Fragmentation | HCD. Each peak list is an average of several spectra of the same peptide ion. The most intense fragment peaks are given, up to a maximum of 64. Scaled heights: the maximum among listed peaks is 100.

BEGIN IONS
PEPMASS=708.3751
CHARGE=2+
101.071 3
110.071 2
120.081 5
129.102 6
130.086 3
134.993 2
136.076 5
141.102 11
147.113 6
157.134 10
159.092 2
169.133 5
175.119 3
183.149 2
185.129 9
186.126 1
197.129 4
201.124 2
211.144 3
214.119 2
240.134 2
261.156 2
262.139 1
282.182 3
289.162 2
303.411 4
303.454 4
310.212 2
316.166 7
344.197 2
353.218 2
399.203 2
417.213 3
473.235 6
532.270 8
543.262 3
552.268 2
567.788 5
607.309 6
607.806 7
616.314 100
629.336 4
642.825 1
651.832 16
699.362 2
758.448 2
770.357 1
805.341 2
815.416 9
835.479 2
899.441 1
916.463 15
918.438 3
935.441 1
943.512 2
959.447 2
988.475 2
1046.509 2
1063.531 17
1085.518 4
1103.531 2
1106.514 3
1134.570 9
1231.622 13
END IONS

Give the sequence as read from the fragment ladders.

Given a precursor m/z of 708.3751 and a charge of 2+, the neutral mass equals 1414.736 Da.

The y ladder begins at 19.018 (water plus a proton) and is read from the C-terminus:
y1 147.113: +128.095 = K
y2 262.139: +115.026 = D
y4 473.235: +211.096 = a gap, perhaps N + P
y5 629.336: +156.101 = R
y6 815.416: +186.080 = W
y7 916.463: +101.047 = T
y8 1063.531: +147.068 = F
y9 1134.570: +71.039 = A
y10 1231.622: +97.052 = P
The whole peptide (MH+) lies 184.12 above the last y ion, matching a gap, perhaps A + L/I

b ladder, starting at 1.007 for a proton, read from the N-terminus:
b2 185.129: +184.122 = a gap, perhaps A + L/I
b3 282.182: +97.053 = P
b4 353.218: +71.036 = A
b(n) 943.512: +590.294 = an unassigned stretch

That gives {184.122}PAFTWR{211.096}DK; these steps do not settle the rest.

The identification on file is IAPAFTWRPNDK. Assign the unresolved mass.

Gap 184.122 -> IA (184.121)
Gap 211.096 -> PN (211.096)
Its calculated mass is 1414.736 Da, and the precursor gives 1414.736.

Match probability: 99%
Identified fragments: 120.081 immonium F, 129.102 y(1)-H2O+, 130.086 y(1)-NH3+, 147.113 y(1)+, 157.134 a(2)+, 159.092 immonium W, 185.129 b(2)+, 240.134 internal APA, 262.139 y(2)+, 282.182 b(3)+, 316.166 internal PAF, 353.218 b(4)+, 399.203 y(6)-H2O++, 417.213 internal PAFT, 473.235 y(4)+, 532.270 y(8)++, 567.788 y(9)++, 607.309 y(10)-H2O++, 607.806 y(10)-NH3++, 616.314 y(10)++, 629.336 y(5)+, 642.825 y(11)-H2O++, 651.832 y(11)++, 815.416 y(6)+, 899.441 y(7)-NH3+, 916.463 y(7)+, 943.512 b(8)+, 1046.509 y(8)-NH3+, 1063.531 y(8)+, 1134.570 y(9)+, 1231.622 y(10)+